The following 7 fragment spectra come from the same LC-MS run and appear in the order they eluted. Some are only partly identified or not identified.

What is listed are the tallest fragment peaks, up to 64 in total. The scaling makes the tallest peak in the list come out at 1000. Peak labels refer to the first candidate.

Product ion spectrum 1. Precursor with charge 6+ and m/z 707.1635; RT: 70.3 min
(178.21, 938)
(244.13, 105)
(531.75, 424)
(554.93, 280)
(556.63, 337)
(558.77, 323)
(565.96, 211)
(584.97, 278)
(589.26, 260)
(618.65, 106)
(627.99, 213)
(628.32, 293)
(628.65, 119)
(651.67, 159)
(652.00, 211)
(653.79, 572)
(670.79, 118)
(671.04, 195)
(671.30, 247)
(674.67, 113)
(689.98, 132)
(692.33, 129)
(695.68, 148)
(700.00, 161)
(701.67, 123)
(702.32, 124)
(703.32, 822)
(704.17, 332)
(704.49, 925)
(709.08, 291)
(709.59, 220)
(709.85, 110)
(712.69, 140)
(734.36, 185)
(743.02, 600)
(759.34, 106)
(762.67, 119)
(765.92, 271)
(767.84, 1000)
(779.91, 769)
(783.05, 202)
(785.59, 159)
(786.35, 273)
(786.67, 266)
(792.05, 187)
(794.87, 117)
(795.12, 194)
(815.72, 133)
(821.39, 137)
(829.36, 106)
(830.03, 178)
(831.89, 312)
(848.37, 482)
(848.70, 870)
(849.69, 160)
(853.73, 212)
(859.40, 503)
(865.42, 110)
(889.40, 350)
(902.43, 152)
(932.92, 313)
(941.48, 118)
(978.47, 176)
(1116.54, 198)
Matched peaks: 531.75 = y8++ | 589.26 = y9++ | 653.79 = y10++ | 703.32 = y11++ | 767.84 = y12++ | 831.89 = y13++ | 554.93 = y13+++ | 889.40 = y14++ | 932.92 = y15++ | 671.30 = y16+++ | 762.67 = y18+++ | 786.35 = y19+++ | 829.36 = y20+++ | 848.37 = y21+++ | 779.91 = b12++ | 565.96 = b13+++ | 584.97 = b14+++ | 941.48 = b15++ | 627.99 = b15+++ | 651.67 = b16+++ | 743.02 = b18+++ | 792.05 = b19+++ | 859.40 = b21+++ | 704.17 = p-H2O^6 | 244.13 = int. DK | 628.32 = b15+++ isotope | 652.00 = b16+++ isotope | 848.70 = y21+++ isotope
Top candidate: YRYAYLLRPSQFHGEAC(cam)NFSDKEVEDC(cam)VTNRPC(cam)R
Conf.: 40%
Could also be: another sequence or form (60%)

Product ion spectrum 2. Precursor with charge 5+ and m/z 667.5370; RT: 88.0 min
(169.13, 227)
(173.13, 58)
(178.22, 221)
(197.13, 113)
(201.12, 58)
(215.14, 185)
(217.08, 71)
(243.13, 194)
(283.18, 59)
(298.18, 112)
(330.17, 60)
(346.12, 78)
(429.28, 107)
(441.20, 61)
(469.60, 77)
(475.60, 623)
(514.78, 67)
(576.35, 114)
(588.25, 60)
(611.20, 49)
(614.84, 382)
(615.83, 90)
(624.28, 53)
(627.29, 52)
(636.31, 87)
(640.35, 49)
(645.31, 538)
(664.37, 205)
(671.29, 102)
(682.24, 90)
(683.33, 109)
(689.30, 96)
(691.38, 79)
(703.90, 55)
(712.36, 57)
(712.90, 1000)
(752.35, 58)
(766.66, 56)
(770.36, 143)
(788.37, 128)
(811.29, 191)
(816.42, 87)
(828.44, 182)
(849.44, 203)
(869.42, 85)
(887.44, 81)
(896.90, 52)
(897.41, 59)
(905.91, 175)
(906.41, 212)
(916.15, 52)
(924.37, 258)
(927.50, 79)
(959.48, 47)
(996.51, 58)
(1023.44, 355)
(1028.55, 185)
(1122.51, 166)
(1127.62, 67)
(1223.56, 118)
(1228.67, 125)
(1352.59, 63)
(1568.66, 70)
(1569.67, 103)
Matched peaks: 429.28 = y4+ | 576.35 = y5+ | 691.38 = y6+ | 828.44 = y7+ | 927.50 = y8+ | 1028.55 = y9+ | 514.78 = y9++ | 1127.62 = y10+ | 1228.67 = y11+ | 614.84 = y11++ | 664.37 = y12++ | 712.90 = y13++ | 475.60 = y13+++ | 816.42 = y23+++ | 849.44 = y24+++ | 916.15 = y26+++ | 243.13 = b2+ | 330.17 = b3+ | 588.25 = b5+ | 689.30 = b6+ | 788.37 = b7+ | 887.44 = b8+ | 905.91 = b17++ | 703.90 = y13-H2O++ | 441.20 = b4-H2O+ | 671.29 = b6-H2O+ | 770.36 = b7-H2O+ | 869.42 = b8-H2O+ | 896.90 = b17-H2O++ | 215.14 = a2+ | 169.13 = int. VP-CO | 173.13 = int. TV-CO | 197.13 = int. VP | 201.12 = int. TV | 217.08 = int. ES | 283.18 = int. PGK | 298.18 = int. PVT | 346.12 = int. ESE | 906.41 = b17++ isotope
Top candidate: LESEETVVLEAHDAN(deam)GDVPVTVTVHDFPGKK
Conf.: 85%
Could also be: another sequence or form (15%)

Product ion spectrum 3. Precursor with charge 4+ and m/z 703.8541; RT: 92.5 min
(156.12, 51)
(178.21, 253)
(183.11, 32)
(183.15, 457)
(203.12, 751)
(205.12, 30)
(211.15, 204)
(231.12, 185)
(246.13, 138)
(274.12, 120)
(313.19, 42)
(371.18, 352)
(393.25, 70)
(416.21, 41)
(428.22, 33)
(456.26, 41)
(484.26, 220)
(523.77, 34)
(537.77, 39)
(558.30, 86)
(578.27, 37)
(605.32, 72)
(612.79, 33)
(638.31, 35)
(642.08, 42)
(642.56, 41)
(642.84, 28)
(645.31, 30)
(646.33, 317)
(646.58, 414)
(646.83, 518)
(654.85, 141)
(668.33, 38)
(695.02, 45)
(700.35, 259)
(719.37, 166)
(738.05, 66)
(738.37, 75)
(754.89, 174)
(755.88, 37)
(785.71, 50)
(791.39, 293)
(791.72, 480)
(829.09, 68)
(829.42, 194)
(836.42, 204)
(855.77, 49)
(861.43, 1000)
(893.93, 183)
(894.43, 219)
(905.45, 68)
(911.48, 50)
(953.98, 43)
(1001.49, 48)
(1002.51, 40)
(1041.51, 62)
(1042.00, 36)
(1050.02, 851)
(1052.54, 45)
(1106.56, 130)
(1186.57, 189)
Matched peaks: 578.27 = y5+ | 605.32 = y11++ | 654.85 = y12++ | 719.37 = y13++ | 754.89 = y14++ | 836.42 = y15++ | 893.93 = y16++ | 1001.49 = y18++ | 1050.02 = y19++ | 700.35 = y19+++ | 1106.56 = y20++ | 1186.57 = y21++ | 791.39 = y21+++ | 829.09 = y22+++ | 861.43 = y23+++ | 231.12 = b2+ | 646.33 = y12-NH3++ | 1041.51 = y19-NH3++ | 203.12 = a2+ | 183.15 = int. PI-CO | 211.15 = int. PI | 246.13 = int. IC(cam)-CO | 274.12 = int. IC(cam) | 371.18 = int. PIC(cam) | 428.22 = int. PSKD | 484.26 = int. PIC(cam)L | 791.72 = y21+++ isotope | 829.42 = y22+++ isotope | 894.43 = y16++ isotope
Top candidate: VMPIC(cam)LPSKDYAEVGRVGYVSGW(ox)GR
Conf.: 70%
Could also be: another sequence or form (30%)

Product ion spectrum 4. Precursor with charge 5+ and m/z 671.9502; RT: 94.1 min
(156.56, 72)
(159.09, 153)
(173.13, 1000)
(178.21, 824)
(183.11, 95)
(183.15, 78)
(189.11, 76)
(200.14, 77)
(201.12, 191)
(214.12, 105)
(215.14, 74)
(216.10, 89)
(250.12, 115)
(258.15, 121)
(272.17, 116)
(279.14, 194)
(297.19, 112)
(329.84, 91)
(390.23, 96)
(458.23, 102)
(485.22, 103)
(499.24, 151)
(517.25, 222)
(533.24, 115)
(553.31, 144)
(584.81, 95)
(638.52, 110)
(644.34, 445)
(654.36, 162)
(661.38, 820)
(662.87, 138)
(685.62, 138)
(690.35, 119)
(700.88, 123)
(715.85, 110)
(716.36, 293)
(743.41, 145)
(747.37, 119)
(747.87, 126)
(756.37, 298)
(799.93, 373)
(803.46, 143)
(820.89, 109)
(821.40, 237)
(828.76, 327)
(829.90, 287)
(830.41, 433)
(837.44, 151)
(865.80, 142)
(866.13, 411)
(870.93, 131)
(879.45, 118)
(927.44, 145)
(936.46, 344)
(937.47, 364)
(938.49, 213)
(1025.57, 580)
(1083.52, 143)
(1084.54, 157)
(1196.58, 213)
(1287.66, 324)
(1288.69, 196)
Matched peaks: 390.23 = y3+ | 553.31 = y4+ | 716.36 = y5+ | 1025.57 = y8+ | 661.38 = y11++ | 799.93 = y13++ | 865.80 = y22+++ | 517.25 = b4+ | 756.37 = b13++ | 829.90 = b14++ | 879.45 = b15++ | 936.46 = b16++ | 499.24 = b4-H2O+ | 250.12 = b4-H2O++ | 747.37 = b13-H2O++ | 820.89 = b14-H2O++ | 821.40 = b14-NH3++ | 870.93 = b15-NH3++ | 201.12 = a2+ | 297.19 = int. PAK | 747.87 = b13-H2O++ isotope | 830.41 = b14++ isotope | 866.13 = y22+++ isotope
Top candidate: EVKC(cam)PFPLRPDN(deam)GFVNYPAKPVLYYKDK
Conf.: 75%
Could also be: another sequence or form (25%)

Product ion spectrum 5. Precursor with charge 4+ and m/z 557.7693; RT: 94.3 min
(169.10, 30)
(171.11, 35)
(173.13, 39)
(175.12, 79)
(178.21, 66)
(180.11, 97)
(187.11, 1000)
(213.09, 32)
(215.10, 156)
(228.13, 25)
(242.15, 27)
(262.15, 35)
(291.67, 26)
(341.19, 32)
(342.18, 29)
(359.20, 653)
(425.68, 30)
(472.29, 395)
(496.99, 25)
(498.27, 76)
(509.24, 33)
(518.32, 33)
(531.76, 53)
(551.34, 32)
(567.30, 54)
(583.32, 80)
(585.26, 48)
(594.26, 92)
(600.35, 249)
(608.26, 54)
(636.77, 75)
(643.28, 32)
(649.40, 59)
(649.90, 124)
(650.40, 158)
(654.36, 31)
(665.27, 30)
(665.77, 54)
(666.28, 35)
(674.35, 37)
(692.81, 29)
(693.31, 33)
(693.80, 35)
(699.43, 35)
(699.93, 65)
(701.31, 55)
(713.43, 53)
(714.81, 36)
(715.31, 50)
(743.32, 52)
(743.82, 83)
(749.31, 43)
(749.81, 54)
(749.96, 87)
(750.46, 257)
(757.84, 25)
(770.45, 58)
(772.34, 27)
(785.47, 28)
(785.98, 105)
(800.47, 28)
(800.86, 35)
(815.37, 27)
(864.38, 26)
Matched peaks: 175.12 = y1+ | 262.15 = y2+ | 359.20 = y3+ | 180.11 = y3++ | 472.29 = y4+ | 600.35 = y5+ | 713.43 = y6+ | 800.47 = y7+ | 215.10 = b2+ | 665.27 = b11++ | 714.81 = b12++ | 341.19 = y3-H2O+ | 342.18 = y3-NH3+ | 228.13 = y4-NH3++ | 583.32 = y5-NH3+ | 291.67 = y5-H2O++ | 749.31 = b13-H2O++ | 749.81 = b13-NH3++ | 187.11 = a2+ | 213.09 = int. PD | 242.15 = int. IQ | 715.31 = b12++ isotope
Top candidate: DVPDHKELNLDVSIQLPSR plus an iron(III) ion in place of three protons (+52.911 Da), site not determined
Conf.: 45%
Could also be: DVPDHKELNLDVSLQLPSR + an iron(III) ion in place of three protons (+52.911 Da) (site open) (45%)

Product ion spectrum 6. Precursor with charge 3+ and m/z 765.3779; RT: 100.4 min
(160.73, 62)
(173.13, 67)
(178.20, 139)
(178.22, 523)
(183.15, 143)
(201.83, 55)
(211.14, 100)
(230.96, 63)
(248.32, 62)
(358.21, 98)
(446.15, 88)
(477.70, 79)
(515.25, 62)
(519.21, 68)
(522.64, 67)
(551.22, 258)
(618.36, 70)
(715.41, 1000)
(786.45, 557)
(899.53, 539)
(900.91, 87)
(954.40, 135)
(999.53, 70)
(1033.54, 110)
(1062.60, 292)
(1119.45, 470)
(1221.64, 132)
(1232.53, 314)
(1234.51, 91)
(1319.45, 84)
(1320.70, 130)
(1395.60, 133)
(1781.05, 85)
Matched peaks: 618.36 = y6+ | 715.41 = y7+ | 358.21 = y7++ | 786.45 = y8+ | 899.53 = y9+ | 1062.60 = y10+ | 211.14 = b2+ | 1119.45 = b10+ | 1232.53 = b11+ | 1395.60 = b12+ | 954.40 = b9-H2O+ | 183.15 = a2+
Top candidate: LPQ(deam)GC(cam)GEQTM(ox)IYLAPTLAASR
Conf.: 45%
Could also be: LPQGC(cam)GEQ(deam)TM(ox)IYLAPTLAASR (40%); another sequence or form (15%)

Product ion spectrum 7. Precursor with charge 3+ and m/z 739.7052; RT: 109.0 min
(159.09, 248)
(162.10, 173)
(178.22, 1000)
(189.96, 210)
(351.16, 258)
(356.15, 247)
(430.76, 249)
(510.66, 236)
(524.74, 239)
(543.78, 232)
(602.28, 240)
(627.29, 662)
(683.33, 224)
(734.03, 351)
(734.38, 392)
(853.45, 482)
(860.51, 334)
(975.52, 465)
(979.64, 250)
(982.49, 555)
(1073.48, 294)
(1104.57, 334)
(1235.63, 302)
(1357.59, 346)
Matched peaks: 860.51 = y7+ | 430.76 = y7++ | 975.52 = y8+ | 1104.57 = y9+ | 627.29 = b6+ | 853.45 = b8+ | 982.49 = b9+ | 1357.59 = b12+ | 543.78 = y9-H2O++ | 734.03 = p-NH3+++ | 159.09 = imm. W
Top candidate: M(ox)GPT(-h2o)ELLIEMEDWKGDKVK
Conf.: 25%
Could also be: M(ox)GPTE(-h2o)LLIEMEDWKGDKVK (10%); another sequence or form (65%)

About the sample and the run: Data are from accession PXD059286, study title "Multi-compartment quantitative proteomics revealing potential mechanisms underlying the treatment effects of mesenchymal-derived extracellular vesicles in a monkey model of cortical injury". The sample was prepared from Macaca mulatta. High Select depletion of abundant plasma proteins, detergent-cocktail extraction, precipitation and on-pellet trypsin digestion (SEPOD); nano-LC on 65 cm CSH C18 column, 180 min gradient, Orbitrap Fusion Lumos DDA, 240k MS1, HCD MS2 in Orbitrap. Recorded for this sample: material: depleted plasma; health: cortical injury of primary motor cortex; time: 14 days after injury (before second infusion). Proteins were proteolysed with trypsin. Precursors were fragmented using HCD; instrument: Orbitrap Fusion Lumos.